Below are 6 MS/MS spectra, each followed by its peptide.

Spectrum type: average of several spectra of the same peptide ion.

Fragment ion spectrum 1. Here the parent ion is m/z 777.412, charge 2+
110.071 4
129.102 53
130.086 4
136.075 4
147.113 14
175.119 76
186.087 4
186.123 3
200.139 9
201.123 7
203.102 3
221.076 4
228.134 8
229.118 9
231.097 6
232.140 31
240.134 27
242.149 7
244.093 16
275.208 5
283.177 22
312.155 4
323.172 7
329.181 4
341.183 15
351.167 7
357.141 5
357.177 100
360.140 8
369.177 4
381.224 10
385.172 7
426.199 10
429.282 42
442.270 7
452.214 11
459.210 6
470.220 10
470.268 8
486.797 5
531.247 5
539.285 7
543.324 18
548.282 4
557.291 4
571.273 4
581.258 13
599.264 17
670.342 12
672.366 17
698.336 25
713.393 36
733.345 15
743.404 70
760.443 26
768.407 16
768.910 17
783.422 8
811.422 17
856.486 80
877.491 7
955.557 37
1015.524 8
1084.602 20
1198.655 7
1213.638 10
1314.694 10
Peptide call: E[-18.0106]KTEEVIAENPGKK (0.99)
Mods: cyclisation to pyroglutamate on E1; Formula: C67H112N18O24; Calculated monoisotopic mass: 1552.8097 Da; Protein: 6-phosphogluconate dehydrogenase, decarboxylating (gnd, P00350); Organism: Escherichia coli
Explained peaks:
- 147.113: y1
- 275.208: y2
- 429.282: y4
- 543.324: y5
- 672.366: y6
- 743.404: y7
- 856.486: y8
- 955.557: y9
- 1084.602: y10
- 1213.638: y11
- 1314.694: y12
- 240.134: b2
- 341.183: b3
- 470.220: b4
- 599.264: b5
- 698.336: b6
- 811.422: b7
- 129.102: y1-H2O
- 130.086: y1-NH3
- 323.172: b3-H2O
- 452.214: b4-H2O
- 581.258: b5-H2O
- 571.273: a5
- 670.342: a6
- 783.422: a7
- 768.407: parent-H2O^2+
- 186.123: GK internal
- 201.123: EV-CO internal
- 203.102: TE-CO internal
- 229.118: EV internal
- 231.097: TE internal
- 244.093: EN internal
- 283.177: PGK internal
- 360.140: TEE internal
- 459.210: TEEV internal
- 768.910: parent-H2O^2+ isotope

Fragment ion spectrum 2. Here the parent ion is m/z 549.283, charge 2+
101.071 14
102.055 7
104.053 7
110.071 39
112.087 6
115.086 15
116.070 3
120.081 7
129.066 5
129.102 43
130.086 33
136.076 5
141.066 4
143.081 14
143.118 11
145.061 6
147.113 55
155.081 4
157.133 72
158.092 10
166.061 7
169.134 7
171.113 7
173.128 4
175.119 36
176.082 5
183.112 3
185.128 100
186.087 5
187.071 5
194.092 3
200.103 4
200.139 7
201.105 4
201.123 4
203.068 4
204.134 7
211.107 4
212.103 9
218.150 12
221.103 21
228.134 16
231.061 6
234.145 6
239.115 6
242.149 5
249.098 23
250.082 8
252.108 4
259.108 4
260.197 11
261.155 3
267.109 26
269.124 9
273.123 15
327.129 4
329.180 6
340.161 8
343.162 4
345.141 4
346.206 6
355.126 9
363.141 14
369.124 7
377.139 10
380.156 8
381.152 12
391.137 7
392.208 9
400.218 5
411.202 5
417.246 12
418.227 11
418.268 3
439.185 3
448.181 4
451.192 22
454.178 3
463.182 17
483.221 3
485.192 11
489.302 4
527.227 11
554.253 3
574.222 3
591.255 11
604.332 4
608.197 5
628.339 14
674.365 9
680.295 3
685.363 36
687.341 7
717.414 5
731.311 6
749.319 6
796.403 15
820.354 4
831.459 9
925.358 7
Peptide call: EHNLDASAIK (0.99)
Mods: none; Formula: C46H76N14O17; Calculated monoisotopic mass: 1096.5513 Da; Protein: Dihydrolipoyllysine-residue succinyltransferase component of 2-oxoglutarate dehydrogenase complex (sucB, P0AFG6); Organism: Escherichia coli
Explained peaks:
- 147.113: y1
- 260.197: y2
- 418.268: y4
- 489.302: y5
- 604.332: y6
- 717.414: y7
- 831.459: y8
- 267.109: b2
- 381.152: b3
- 680.295: b6
- 129.102: y1-H2O
- 130.086: y1-NH3
- 249.098: b2-H2O
- 363.141: b3-H2O
- 591.255: b5-H2O
- 749.319: b7-H2O
- 820.354: b8-H2O
- 102.055: a1
- 239.115: a2
- 343.162: NLD internal
- 345.141: DASA internal
- 110.071: imm H

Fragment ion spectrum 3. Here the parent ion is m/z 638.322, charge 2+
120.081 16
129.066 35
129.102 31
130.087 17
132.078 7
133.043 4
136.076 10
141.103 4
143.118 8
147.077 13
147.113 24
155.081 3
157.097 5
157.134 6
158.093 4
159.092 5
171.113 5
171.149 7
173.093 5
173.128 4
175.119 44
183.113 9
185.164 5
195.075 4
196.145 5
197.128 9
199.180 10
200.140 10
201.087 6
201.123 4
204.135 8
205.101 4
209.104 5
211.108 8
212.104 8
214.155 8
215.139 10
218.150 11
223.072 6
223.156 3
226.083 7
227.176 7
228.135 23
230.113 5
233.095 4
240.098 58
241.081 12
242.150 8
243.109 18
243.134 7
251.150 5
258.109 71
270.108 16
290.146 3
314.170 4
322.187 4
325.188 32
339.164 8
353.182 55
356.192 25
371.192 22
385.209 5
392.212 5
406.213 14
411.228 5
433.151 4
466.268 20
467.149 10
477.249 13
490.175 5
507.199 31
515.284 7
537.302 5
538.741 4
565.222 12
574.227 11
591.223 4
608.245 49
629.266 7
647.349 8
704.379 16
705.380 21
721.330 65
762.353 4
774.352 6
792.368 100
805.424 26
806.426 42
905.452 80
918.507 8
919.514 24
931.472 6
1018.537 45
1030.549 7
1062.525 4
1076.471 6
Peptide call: EQILALTGC[+57.0215]DR (0.99)
Mods: carbamidomethylation on C9; Formula: C52H90N16O19S; Calculated monoisotopic mass: 1274.6289 Da; Protein: Transaldolase A (talA, P0A867); Organism: Escherichia coli
Explained peaks:
- 175.119: y1
- 290.146: y2
- 507.199: y4
- 608.245: y5
- 721.330: y6
- 792.368: y7
- 905.452: y8
- 1018.537: y9
- 258.109: b2
- 371.192: b3
- 158.093: y1-NH3
- 433.151: y3-NH3
- 490.175: y4-NH3
- 591.223: y5-NH3
- 774.352: y7-H2O
- 240.098: b2-H2O
- 241.081: b2-NH3
- 353.182: b3-H2O
- 466.268: b4-H2O
- 537.302: b5-H2O
- 230.113: a2
- 197.128: LT-H2O internal
- 199.180: IL-CO internal
- 214.155: QI-CO internal
- 215.139: LT internal
- 227.176: IL internal
- 242.150: QI internal
- 133.043: imm C(cam)

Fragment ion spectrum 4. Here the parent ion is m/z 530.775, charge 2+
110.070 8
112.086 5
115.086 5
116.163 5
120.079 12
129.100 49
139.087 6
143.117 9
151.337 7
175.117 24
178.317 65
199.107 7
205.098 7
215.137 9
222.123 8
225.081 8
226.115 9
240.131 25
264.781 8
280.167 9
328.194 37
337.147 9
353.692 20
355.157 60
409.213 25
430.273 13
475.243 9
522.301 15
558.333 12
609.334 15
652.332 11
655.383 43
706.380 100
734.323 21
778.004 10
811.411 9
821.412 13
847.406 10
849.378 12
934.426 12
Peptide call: E[-18.0106]KDPSLSFR (0.99)
Mods: cyclisation to pyroglutamate on E1; Formula: C47H73N13O15; Calculated monoisotopic mass: 1059.5349 Da; Protein: Succinate dehydrogenase iron-sulfur subunit (sdhB, P07014); Organism: Escherichia coli
Explained peaks:
- 175.117: y1
- 409.213: y3
- 522.301: y4
- 609.334: y5
- 706.380: y6
- 353.692: y6^2+
- 821.412: y7
- 475.243: y8^2+
- 240.131: b2
- 355.157: b3
- 652.332: b6
- 222.123: b2-H2O
- 337.147: b3-H2O
- 112.086: imm R-NH3
- 120.079: imm F

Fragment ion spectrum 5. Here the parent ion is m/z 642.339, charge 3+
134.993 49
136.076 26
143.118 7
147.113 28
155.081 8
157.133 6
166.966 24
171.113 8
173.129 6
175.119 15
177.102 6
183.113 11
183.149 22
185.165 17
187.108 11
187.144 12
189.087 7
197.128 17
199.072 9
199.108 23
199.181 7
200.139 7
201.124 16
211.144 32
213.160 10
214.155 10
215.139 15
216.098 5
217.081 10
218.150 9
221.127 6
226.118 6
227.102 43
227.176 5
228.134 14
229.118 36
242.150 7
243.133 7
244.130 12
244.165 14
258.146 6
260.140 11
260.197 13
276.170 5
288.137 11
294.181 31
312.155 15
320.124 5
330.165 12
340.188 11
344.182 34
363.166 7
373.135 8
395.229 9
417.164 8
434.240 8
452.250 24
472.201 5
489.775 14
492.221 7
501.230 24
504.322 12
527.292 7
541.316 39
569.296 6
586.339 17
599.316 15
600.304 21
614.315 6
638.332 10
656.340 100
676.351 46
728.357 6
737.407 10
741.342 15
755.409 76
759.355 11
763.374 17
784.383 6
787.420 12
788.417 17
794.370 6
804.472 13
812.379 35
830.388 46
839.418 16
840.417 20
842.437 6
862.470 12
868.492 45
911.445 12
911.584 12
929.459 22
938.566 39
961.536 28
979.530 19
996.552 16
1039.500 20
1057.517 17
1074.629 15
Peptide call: ESLKEGDAVQLVGFGTFK (0.99)
Mods: none; Formula: C87H137N21O28; Calculated monoisotopic mass: 1923.9942 Da; Protein: DNA-binding protein HU-alpha (hupA, P0ACF0); Organism: Escherichia coli
Explained peaks:
- 147.113: y1
- 294.181: y2
- 395.229: y3
- 452.250: y4
- 599.316: y5
- 656.340: y6
- 755.409: y7
- 868.492: y8
- 996.552: y9
- 217.081: b2
- 330.165: b3
- 759.355: b7
- 830.388: b8
- 929.459: b9
- 1057.517: b10
- 276.170: y2-H2O
- 434.240: y4-H2O
- 638.332: y6-H2O
- 979.530: y9-NH3
- 489.775: y9-H2O^2+
- 199.072: b2-H2O
- 312.155: b3-H2O
- 569.296: b5-H2O
- 741.342: b7-H2O
- 812.379: b8-H2O
- 911.445: b9-H2O
- 1039.500: b10-H2O
- 189.087: a2
- 363.166: GFGT internal
- 373.135: EGDA internal

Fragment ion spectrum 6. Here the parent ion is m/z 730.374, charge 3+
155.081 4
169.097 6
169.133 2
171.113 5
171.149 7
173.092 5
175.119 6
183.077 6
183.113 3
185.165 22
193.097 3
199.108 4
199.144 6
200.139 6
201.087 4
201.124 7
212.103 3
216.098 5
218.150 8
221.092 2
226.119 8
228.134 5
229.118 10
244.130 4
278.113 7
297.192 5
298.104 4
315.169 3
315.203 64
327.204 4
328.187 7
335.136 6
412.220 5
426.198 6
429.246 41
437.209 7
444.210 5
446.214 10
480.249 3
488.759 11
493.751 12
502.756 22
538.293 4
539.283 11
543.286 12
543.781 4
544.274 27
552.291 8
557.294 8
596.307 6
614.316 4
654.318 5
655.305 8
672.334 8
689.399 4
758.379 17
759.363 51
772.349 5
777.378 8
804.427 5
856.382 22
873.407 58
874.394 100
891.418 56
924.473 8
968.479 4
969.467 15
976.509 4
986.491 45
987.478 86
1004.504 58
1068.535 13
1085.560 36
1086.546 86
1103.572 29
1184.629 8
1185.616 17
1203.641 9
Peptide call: EADKLGYNLVVLDSQN[+0.9840]NPAK (0.95)
Mods: deamidation on N16; Formula: C95H153N25O34; Calculated monoisotopic mass: 2188.1012 Da; Protein: Ribose import binding protein RbsB (rbsB, P02925); Organism: Escherichia coli
Explained peaks:
- 218.150: y2
- 315.203: y3
- 429.246: y4
- 544.274: y5
- 672.334: y6
- 759.363: y7
- 874.394: y8
- 987.478: y9
- 1086.546: y10
- 543.781: y10^2+
- 1185.616: y11
- 201.087: b2
- 444.210: b4
- 557.294: b5
- 614.316: b6
- 777.378: b7
- 891.418: b8
- 446.214: b8^2+
- 1004.504: b9
- 502.756: b9^2+
- 1103.572: b10
- 552.291: b10^2+
- 986.491: b18^2+
- 200.139: y2-H2O
- 201.124: y2-NH3
- 297.192: y3-H2O
- 412.220: y4-NH3
- 655.305: y6-NH3
- 856.382: y8-H2O
- 969.467: y9-H2O
- 1068.535: y10-H2O
- 183.077: b2-H2O
- 298.104: b3-H2O
- 426.198: b4-H2O
- 539.283: b5-H2O
- 596.307: b6-H2O
- 873.407: b8-H2O
- 437.209: b8-H2O^2+
- 493.751: b9-H2O^2+
- 1085.560: b10-H2O
- 543.286: b10-H2O^2+
- 1184.629: b11-H2O
- 173.092: a2
- 976.509: a9
- 169.097: PA internal
- 171.113: LG internal
- 171.149: VV-CO internal
- 193.097: GY-CO internal
- 199.144: VV internal
- 212.103: NP internal
- 216.098: SQ internal
- 221.092: GY internal
- 228.134: NL internal
- 229.118: LD internal
- 244.130: DK internal
- 278.113: YN internal
- 315.169: ADK internal
- 327.204: NLV internal
- 328.187: VLD internal
- 335.136: GYN internal

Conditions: Material from Escherichia coli was analysed. Fragmentation | HCD.